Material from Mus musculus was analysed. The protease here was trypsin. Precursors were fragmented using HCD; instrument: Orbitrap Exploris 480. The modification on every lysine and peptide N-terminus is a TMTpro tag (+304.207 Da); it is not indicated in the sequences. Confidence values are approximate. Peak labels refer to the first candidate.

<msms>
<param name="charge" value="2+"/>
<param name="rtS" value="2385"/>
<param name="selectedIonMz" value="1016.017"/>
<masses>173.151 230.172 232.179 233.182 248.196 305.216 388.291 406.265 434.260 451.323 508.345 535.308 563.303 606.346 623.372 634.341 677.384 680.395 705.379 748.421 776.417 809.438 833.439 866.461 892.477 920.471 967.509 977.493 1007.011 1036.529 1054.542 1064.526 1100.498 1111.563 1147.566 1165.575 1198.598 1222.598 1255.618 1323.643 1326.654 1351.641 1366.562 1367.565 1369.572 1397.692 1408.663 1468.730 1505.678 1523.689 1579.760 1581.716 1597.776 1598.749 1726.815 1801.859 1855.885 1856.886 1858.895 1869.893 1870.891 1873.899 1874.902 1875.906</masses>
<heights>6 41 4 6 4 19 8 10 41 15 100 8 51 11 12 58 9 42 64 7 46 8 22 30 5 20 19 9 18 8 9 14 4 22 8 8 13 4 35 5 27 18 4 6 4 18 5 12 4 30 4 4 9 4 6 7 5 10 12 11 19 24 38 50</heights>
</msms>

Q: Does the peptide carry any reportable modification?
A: Negative.

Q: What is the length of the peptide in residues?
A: 16 residues.

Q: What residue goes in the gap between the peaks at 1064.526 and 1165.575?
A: Peak-to-peak difference 101.049; matches threonine (T), residue mass 101.048.

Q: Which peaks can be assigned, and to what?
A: cleaved tag = 305.216, a1 = 406.265, b1 = 434.260, y1 = 451.323, y2 = 508.345, a2 = 535.308, b2 = 563.303, a3 = 606.346, y3 = 623.372, b3 = 634.341, a4 = 677.384, y4 = 680.395, b4 = 705.379, a5 = 748.421, b5 = 776.417, y5 = 809.438, b6 = 833.439, y6 = 866.461, a7 = 892.477, b7 = 920.471, y7 = 967.509, b8 = 977.493, parent-H2O^2 = 1007.011, y8-H2O = 1036.529, y8 = 1054.542, b9 = 1064.526, y9 = 1111.563, b10-H2O = 1147.566, b10 = 1165.575, y10 = 1198.598, b11 = 1222.598, y11 = 1255.618, a12 = 1323.643, y12 = 1326.654, b12 = 1351.641, y13 = 1397.692, b13 = 1408.663, y14 = 1468.730, b14-H2O = 1505.678, b14 = 1523.689, y15-H2O = 1579.760, y15 = 1597.776

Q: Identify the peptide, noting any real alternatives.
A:
#1 EEAAAGSGSTGEGDGK (very strong)

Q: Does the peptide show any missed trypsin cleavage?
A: Zero.

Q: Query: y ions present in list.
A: y1, y2, y3, y4, y5, y6, y7, y8, y9, y10, y11, y12, y13, y14 and y15.

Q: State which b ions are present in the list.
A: b1, b2, b3, b4, b5, b6, b7, b8, b9, b10, b11, b12, b13 and b14.